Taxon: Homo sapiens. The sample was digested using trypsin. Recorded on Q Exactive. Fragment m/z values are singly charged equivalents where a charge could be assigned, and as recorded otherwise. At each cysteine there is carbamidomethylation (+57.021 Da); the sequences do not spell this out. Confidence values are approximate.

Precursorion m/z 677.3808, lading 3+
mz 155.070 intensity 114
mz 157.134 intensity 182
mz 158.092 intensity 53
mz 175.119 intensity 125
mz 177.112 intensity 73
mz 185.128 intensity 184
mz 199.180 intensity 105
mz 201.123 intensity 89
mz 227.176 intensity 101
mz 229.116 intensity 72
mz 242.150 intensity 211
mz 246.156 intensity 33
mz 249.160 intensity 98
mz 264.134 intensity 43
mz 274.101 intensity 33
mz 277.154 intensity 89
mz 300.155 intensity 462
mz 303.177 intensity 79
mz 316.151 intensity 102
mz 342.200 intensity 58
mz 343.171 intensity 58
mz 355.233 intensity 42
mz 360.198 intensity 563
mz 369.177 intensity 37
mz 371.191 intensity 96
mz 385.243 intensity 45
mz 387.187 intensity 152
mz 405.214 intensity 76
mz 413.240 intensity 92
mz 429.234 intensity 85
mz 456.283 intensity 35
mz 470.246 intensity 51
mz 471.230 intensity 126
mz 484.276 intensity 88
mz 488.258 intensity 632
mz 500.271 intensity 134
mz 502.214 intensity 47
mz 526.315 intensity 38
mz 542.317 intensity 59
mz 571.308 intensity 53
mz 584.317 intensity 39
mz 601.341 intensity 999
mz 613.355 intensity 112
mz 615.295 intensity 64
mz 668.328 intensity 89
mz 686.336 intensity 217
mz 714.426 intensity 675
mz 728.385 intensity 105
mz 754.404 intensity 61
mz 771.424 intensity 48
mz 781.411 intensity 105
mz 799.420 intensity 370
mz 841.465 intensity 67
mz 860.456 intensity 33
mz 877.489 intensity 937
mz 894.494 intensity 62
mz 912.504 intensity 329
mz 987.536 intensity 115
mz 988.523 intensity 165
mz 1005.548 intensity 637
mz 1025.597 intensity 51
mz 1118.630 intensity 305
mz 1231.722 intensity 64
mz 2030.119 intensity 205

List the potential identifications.
LADLASDLLLQYLLQGGAR
Confidence in the match: high

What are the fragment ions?
y(1) 175.119
y(2) 246.156
y(3) 303.177
y(4) 360.198
y(5) 488.258
y(6) 601.341
y(7) 714.426
y(8) 877.489
y(9) 1005.548
y(10) 1118.630
y(11) 1231.722
b(2) 185.128
b(3) 300.155
b(4) 413.240
b(5) 484.276
b(6) 571.308
b(7) 686.336
b(8) 799.420
b(9) 912.504
b(10) 1025.597
y(1)-NH3 158.092
y(4)-NH3 343.171
y(5)-NH3 471.230
y(6)-NH3 584.317
y(8)-NH3 860.456
y(9)-NH3 988.523
b(7)-H2O 668.328
b(8)-H2O 781.411
b(9)-H2O 894.494
a(2) 157.134
a(4) 385.243
a(5) 456.283
a(8) 771.424
parent 2030.119
int(LL-CO) 199.180
int(DL-CO) 201.123
int(LL) 227.176
int(DL) 229.116
int(LQ) 242.150
int(YL-CO) 249.160
int(ASD) 274.101
int(YL) 277.154
int(SDL) 316.151
int(DLL) 342.200
int(LLQ) 355.233
int(ADLA) 371.191
int(DLAS) 387.187
int(LQY) 405.214
int(SDLL) 429.234

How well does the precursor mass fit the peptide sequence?
The calculated value is m/z 677.3809, and the resulting error is -0.1 ppm.

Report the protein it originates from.
Neurosecretory protein VGF (VGF, O15240), residues 324 to 342.

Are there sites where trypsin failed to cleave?
The peptide contains none.